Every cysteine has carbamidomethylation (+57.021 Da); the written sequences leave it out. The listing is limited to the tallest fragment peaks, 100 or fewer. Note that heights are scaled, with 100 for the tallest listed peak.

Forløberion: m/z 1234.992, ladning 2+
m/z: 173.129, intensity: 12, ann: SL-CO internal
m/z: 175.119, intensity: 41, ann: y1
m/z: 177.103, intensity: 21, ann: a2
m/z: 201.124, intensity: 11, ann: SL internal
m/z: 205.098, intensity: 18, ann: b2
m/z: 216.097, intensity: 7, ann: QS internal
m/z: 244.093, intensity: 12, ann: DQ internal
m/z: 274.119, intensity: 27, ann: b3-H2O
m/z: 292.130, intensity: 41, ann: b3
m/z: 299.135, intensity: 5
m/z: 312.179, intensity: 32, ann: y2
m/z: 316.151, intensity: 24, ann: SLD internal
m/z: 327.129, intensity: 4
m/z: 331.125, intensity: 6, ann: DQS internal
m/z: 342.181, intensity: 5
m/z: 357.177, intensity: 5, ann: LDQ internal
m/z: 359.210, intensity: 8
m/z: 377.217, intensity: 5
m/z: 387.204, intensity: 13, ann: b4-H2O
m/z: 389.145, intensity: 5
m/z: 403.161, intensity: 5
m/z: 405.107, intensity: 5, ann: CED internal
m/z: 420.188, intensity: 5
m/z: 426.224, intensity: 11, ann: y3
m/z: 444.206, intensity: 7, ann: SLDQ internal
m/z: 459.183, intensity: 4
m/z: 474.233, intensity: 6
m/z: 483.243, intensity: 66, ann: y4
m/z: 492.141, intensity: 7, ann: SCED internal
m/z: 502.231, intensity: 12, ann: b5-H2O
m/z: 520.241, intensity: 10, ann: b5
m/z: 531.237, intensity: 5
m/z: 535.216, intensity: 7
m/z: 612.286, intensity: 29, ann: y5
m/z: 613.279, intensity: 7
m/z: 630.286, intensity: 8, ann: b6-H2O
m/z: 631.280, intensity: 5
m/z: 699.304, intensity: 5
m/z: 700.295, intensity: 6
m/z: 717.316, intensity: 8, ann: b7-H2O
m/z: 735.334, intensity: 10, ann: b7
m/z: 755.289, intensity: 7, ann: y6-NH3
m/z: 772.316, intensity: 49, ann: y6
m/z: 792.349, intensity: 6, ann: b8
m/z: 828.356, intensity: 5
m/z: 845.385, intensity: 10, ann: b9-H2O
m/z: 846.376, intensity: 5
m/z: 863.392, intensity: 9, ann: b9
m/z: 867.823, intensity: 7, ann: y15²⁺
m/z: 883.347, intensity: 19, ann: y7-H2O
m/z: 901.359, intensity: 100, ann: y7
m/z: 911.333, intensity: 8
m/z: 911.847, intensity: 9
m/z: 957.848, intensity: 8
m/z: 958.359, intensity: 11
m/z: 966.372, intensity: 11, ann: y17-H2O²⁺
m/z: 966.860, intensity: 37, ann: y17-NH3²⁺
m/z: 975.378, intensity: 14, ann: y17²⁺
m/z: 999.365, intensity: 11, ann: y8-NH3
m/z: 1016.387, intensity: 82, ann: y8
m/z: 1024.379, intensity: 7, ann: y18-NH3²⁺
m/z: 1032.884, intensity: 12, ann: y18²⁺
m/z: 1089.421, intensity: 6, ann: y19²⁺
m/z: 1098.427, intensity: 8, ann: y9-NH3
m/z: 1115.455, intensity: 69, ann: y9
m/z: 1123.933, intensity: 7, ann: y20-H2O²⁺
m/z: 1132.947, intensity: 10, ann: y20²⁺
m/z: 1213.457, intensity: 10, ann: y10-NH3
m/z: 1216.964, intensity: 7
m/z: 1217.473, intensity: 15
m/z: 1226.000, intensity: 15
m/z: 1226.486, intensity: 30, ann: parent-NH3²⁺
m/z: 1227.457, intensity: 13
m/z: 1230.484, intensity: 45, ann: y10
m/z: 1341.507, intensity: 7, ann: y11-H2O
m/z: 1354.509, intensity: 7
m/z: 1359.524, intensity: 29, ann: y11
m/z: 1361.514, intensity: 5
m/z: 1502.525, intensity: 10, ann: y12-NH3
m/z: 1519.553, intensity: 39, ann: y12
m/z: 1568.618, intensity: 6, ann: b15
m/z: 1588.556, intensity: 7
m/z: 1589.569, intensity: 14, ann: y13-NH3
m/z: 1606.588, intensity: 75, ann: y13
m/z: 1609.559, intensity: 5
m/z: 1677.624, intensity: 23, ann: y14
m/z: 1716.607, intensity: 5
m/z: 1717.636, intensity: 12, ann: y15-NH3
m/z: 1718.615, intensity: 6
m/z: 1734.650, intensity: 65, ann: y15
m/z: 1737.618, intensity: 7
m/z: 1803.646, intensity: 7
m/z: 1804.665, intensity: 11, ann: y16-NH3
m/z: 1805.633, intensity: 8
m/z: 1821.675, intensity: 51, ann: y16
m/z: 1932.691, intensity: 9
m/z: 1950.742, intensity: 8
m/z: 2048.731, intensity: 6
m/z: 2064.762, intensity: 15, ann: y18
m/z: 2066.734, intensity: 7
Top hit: GFSLDQSGASCEDVDECEGNHR
Confidence in the match: very strong
Modifications: only the fixed ones | Formula: C96H145N31O42S2 | Intensity explained: 84% | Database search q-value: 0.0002 | Stretches of unproven order: G1-F2

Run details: Sample source (organism): Sus scrofa domesticus. The sample: material: decellularized heart extracellular matrix hydrogel. Digestion was done with trypsin. Spectra from Q Exactive HF, fragmentation method HCD.